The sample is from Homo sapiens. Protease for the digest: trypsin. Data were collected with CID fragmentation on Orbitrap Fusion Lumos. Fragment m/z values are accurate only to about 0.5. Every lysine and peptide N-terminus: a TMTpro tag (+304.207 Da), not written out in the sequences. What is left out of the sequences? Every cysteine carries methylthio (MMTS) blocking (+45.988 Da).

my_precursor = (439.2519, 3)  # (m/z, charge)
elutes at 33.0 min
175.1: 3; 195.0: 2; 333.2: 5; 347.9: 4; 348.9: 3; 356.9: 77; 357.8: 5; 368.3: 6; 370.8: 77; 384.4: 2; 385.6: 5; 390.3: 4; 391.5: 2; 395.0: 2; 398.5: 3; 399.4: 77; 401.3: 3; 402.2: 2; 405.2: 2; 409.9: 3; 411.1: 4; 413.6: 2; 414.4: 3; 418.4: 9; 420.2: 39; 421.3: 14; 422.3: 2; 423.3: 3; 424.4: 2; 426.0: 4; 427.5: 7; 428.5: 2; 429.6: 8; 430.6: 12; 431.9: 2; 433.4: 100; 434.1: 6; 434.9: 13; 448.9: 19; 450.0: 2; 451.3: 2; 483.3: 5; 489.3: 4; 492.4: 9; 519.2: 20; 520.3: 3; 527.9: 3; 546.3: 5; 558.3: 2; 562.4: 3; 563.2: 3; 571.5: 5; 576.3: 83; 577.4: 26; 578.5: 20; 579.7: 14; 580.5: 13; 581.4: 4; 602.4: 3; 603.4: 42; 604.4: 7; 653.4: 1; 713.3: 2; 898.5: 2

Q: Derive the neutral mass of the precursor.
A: M = (m/z − 1.00728) × 3 = 1314.734 Da.

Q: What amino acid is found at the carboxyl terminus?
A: Arginine [R].

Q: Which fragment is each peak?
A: 175.1 = y1; 333.2 = y3; 356.9 = y7^2+; 370.8 = b5^2+; 399.4 = b6^2+; 414.4 = y9^2+; 418.4 = b1; 420.2 = y4; 421.3 = y4 isotope; 433.4 = p-H2O^3+; 448.9 = b7^2+; 489.3 = b2; 492.4 = b8^2+; 519.2 = y5; 520.3 = y5 isotope; 527.9 = b9^2+; 546.3 = b3; 571.5 = b10^2+; 576.3 = y6; 577.4 = y6 isotope; 603.4 = b4; 604.4 = b4 isotope; 898.5 = y10

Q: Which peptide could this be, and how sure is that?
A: {"LAGGHGVSASR": "very high, 99%"}

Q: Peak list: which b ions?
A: b1, b2, b3, b4, b5, b6, b7, b8, b9 and b10.